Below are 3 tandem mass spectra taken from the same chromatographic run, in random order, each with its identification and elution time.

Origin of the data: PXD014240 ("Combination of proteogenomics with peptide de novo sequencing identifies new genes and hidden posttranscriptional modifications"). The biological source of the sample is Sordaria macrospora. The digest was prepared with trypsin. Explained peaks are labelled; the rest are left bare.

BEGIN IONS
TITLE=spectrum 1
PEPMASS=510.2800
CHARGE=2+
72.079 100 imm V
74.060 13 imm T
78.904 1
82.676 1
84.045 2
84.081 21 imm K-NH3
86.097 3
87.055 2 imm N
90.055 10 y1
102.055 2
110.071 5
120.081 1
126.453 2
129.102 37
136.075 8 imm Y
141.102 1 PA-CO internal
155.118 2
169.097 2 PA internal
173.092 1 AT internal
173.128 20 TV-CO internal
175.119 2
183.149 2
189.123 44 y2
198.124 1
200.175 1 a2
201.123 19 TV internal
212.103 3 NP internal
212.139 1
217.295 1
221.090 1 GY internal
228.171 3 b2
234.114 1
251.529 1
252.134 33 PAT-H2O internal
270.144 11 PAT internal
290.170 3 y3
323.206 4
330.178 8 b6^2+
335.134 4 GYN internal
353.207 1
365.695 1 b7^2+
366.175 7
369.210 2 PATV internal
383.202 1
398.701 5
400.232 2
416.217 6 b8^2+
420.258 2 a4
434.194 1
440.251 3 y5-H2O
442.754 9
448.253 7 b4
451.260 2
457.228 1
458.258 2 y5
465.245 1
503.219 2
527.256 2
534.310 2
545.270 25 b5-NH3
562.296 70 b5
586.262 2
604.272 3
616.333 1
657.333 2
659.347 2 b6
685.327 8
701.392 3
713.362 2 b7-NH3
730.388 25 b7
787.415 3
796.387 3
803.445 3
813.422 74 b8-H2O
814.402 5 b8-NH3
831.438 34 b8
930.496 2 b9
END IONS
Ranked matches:
1) KVGYNPATVA - confident
Recorded at 20.5 min

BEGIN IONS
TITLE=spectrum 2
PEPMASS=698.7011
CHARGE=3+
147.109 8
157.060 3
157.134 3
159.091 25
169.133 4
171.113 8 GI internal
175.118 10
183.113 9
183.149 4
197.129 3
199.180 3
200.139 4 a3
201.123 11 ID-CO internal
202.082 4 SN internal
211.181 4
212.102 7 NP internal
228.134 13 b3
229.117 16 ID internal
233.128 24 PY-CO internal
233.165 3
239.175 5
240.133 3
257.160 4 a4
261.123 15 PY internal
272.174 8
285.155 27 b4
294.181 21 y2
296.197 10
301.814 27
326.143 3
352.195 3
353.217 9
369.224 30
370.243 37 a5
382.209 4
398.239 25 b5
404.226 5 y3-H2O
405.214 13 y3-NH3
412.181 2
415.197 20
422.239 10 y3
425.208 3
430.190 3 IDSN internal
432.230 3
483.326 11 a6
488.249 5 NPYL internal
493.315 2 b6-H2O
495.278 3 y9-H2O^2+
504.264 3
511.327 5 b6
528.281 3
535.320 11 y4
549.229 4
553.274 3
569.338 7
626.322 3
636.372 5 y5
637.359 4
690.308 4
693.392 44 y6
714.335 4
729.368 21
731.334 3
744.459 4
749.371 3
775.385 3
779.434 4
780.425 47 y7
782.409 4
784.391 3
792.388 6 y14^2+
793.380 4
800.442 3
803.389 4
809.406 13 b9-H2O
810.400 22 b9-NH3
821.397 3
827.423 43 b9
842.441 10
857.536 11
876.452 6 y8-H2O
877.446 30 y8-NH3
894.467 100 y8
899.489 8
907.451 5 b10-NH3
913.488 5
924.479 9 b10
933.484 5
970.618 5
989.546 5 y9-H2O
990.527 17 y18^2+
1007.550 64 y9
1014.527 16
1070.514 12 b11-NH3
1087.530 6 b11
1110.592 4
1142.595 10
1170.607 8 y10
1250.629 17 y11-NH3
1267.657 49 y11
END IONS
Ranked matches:
1) GGIGLIDSNPYLNSGTLQFK - confident
Recorded at 79.9 min

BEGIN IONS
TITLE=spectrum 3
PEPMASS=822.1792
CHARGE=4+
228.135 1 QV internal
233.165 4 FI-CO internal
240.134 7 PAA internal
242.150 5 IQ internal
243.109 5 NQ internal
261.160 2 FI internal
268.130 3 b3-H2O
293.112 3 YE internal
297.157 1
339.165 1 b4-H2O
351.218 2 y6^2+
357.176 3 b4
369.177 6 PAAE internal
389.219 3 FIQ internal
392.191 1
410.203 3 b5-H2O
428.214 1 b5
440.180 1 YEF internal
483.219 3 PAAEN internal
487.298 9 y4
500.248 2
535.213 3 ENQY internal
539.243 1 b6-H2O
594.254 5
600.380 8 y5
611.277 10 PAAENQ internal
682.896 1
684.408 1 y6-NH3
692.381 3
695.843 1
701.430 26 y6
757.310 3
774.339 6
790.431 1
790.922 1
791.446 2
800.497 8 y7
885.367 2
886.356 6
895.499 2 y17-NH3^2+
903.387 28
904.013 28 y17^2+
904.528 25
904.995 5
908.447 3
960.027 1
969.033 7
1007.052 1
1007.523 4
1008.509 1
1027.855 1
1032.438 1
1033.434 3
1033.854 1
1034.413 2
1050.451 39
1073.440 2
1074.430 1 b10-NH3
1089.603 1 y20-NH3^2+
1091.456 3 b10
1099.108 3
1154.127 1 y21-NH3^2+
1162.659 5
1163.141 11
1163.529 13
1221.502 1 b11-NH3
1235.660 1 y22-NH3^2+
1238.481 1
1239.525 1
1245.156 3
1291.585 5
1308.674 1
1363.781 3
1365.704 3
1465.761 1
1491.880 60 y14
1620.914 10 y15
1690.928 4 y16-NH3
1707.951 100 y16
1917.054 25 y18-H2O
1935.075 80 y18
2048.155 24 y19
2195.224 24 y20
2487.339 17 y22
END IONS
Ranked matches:
1) STPAAENQYEFIQVSEPRPGVGQVTLSRPK - confident
Recorded at 54.7 min